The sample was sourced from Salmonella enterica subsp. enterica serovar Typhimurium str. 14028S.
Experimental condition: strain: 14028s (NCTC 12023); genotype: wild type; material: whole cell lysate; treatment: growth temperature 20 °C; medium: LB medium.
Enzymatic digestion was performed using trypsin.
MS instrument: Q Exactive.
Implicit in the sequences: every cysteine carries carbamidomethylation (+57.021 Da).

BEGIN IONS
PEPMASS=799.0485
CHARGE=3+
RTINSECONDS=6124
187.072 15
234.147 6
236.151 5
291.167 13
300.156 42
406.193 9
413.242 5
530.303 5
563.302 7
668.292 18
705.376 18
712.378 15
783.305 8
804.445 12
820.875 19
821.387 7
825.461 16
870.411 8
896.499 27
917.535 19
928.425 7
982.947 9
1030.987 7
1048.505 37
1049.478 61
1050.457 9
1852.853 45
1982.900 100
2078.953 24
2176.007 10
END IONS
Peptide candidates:
1. DALLENVTVREDGTVDFDDGSK (fairly confident, 90%)
PTMs: none; Molecular formula: C100H159N27O41; Matched intensity: 52%; Backbone bonds with an ion: 9 of 21; Neutral mass: 2394.124 Da; Order not shown by the fragments: D1-A2, E5-N6, T8-D16, F17-D18, S21-K22
Fragment ions: [(187.072, "b2+"), (234.147, "y2+"), (291.167, "y3+"), (300.156, "b3+"), (406.193, "y4+"), (413.242, "b4+"), (668.292, "y6+"), (820.875, "y15++"), (870.411, "y16++"), (982.947, "y18-H2O++"), (1048.505, "y19++"), (1982.900, "y18+"), (2078.953, "y19-NH3+")]